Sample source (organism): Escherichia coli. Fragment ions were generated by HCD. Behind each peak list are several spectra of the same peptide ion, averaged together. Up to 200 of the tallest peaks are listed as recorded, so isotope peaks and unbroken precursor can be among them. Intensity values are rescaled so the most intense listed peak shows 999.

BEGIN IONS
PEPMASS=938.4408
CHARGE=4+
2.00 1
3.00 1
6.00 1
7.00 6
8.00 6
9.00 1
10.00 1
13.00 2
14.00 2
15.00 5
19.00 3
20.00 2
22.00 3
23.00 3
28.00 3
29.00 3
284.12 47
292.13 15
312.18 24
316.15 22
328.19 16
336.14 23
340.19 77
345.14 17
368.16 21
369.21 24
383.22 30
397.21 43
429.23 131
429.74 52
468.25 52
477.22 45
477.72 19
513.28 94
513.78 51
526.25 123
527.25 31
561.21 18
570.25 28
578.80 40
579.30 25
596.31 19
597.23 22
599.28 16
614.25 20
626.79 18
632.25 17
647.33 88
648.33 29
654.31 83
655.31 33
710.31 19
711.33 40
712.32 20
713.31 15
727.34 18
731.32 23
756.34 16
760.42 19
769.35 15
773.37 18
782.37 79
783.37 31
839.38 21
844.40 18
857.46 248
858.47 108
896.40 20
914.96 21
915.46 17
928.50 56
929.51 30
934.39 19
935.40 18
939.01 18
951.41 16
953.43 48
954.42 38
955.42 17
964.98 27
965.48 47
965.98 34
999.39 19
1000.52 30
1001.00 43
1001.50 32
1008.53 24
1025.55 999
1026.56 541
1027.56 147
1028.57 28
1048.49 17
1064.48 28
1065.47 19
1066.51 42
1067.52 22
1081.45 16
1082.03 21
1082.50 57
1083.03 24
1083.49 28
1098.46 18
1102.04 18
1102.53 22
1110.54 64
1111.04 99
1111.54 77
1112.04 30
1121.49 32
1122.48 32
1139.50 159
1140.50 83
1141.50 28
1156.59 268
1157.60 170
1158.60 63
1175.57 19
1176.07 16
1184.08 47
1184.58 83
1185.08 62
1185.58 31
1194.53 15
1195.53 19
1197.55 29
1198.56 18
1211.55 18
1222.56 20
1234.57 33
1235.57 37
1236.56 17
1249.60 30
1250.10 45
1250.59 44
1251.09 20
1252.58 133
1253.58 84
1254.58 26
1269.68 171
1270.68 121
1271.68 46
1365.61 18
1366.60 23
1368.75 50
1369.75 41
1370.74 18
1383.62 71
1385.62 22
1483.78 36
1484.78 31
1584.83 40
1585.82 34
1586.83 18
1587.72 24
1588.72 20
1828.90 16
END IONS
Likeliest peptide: ADPLEQGAGDQGLMFGYATN[+0.9840]ETDVLMPAPITYAHR (confident, 99%)
Modified residues: deamidation on N20 | Elemental formula: C164H248N42O55S2 | Calculated monoisotopic mass: 3749.7342 Da | Matched intensity: 83% | Cleavages seen: 27 of 34 | Protein: S-adenosylmethionine synthase (metK, P0A817) | Residues: 110-144 | Species: Escherichia coli | Residues the ladder does not order: A1-P3, D10-G12, N20-E21, T31-Y32, H34-R35
Labelled peaks:
b3	284.12
internal GYA	292.13
y2	312.18
internal TDV	316.15
internal DVL	328.19
internal MFG	336.14
internal PLE	340.19
internal FGY	368.16
a4	369.21
y3	383.22
b4	397.21
y7(2+)	429.23
y7(2+) isotope	429.74
internal PLEQ	468.25
y9(2+)	513.28
y9(2+) isotope	513.78
b5	526.25
b5 isotope	527.25
y10(2+)	578.80
y10(2+) isotope	579.30
internal PLEQGA	596.31
y5	647.33
y5 isotope	648.33
b6	654.31
b6 isotope	655.31
b7	711.33
b7 isotope	712.32
y6	760.42
b8	782.37
b8 isotope	783.37
b9	839.38
y7	857.46
y7 isotope	858.47
y16(2+)	914.96
y16(2+) isotope	915.46
y8	928.50
y8 isotope	929.51
y17(2+)	965.48
y17(2+) isotope	965.98
y18(2+)	1001.00
y18(2+) isotope	1001.50
y9-17	1008.53
y9	1025.55
y9 isotope	1026.56
y9 2nd isotope	1027.56
y9 3rd isotope	1028.57
b11-18	1064.48
b11-18 isotope	1065.47
y20-18(2+)	1102.04
y20-18(2+) isotope	1102.53
y20(2+)	1111.04
y20(2+) isotope	1111.54
y20(2+) 2nd isotope	1112.04
b12-18	1121.49
b12-18 isotope	1122.48
b12	1139.50
b12 isotope	1140.50
b12 2nd isotope	1141.50
y10	1156.59
y10 isotope	1157.60
y10 2nd isotope	1158.60
y21-18(2+)	1175.57
y21-18(2+) isotope	1176.07
y21(2+)	1184.58
y21(2+) isotope	1185.08
y21(2+) 2nd isotope	1185.58
b13-18	1234.57
b13-17	1235.57
b13-17 isotope	1236.56
b13	1252.58
b13 isotope	1253.58
b13 2nd isotope	1254.58
y11	1269.68
y11 isotope	1270.68
y11 2nd isotope	1271.68
b14-18	1365.61
b14-17	1366.60
y12	1368.75
y12 isotope	1369.75
y12 2nd isotope	1370.74
b14	1383.62
y13	1483.78
y13 isotope	1484.78
y14	1584.83
y14 isotope	1585.82
y14 2nd isotope	1586.83
b16	1587.72
b16 isotope	1588.72
y16	1828.90